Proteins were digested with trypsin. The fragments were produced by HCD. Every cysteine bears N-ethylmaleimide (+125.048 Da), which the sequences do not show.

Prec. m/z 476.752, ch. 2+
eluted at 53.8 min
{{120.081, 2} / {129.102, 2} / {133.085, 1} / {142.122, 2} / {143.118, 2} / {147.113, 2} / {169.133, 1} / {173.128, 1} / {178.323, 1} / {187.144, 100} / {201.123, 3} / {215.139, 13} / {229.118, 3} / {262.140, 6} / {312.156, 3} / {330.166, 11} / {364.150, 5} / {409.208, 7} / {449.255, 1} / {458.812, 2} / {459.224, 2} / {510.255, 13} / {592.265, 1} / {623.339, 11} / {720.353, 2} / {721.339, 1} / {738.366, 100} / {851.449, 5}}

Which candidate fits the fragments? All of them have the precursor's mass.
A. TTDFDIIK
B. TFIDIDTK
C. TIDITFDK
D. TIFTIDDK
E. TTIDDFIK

C = TIDITFDK.

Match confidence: 0.99
Labelled peaks:
immonium F 120.081
y1-H2O 129.102
y1 147.113
a2 187.144
int. ID-CO 201.123
b2 215.139
int. ID 229.118
y2 262.140
b3-H2O 312.156
b3 330.166
int. TFD 364.150
y3 409.208
y4 510.255
y5 623.339
y6-H2O 720.353
y6-NH3 721.339
y6 738.366
y7 851.449